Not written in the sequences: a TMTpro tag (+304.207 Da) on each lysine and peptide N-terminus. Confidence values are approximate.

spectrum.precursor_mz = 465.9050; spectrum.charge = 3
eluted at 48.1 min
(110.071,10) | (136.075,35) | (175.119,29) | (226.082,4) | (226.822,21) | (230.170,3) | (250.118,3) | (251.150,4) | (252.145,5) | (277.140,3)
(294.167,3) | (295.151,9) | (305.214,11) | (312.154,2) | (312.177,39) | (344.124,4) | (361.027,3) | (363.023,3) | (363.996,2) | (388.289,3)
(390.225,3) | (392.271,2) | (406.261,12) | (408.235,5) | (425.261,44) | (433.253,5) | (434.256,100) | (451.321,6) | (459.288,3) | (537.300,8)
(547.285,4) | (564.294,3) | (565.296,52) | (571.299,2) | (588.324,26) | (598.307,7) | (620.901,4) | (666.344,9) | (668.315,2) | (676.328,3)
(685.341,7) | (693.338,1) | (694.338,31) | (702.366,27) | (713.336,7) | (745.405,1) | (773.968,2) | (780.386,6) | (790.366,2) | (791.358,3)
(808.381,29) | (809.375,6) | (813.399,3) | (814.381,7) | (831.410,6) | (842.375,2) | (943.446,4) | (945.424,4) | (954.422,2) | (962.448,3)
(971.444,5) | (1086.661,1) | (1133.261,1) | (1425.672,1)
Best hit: EMENYLHR (confidence 0.99)
PTMs: only the fixed ones
Calculated monoisotopic mass: 1394.6937 Da
Matched intensity: 82%
Cleavages seen: 7 of 7
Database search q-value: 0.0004
From protein: RNA helicase (Bd1370, Q6MN90)
Location: 381-388
Species: Bdellovibrio bacteriovorus
Measured neutral mass: 1394.693 Da
Fragment matches: 175.119 y1 +R; 312.177 y2 +H; 425.261 y3 +L; 588.324 y4 +Y; 702.366 y5 +N; 831.410 y6 +E; 962.448 y7 +M; 434.256 b1 +E; 565.296 b2 +M; 694.338 b3 +E; 808.381 b4 +N; 971.444 b5 +Y; 294.167 y2-H2O; 295.151 y2-NH3; 408.235 y3-NH3; 571.299 y4-NH3; 685.341 y5-NH3; 813.399 y6-H2O; 814.381 y6-NH3; 945.424 y7-NH3; 547.285 b2-H2O; 676.328 b3-H2O; 790.366 b4-H2O; 791.358 b4-NH3; 954.422 b5-NH3; 406.261 a1; 537.300 a2; 666.344 a3; 780.386 a4; 943.446 a5; 251.150 int(LH); 110.071 immonium H; 136.075 immonium Y; 305.214 cleaved tag

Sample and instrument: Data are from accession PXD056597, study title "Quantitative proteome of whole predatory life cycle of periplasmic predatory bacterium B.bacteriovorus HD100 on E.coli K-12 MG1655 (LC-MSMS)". Sample source (organism): Bdellovibrio bacteriovorus HD100. Experimental condition: strain: HD100 and K-12 MG1655; material: cell pellet; genotype: wild type; medium: Ca/HEPES buffer. enzyme=trypsin. Source instrument: Orbitrap Fusion Lumos.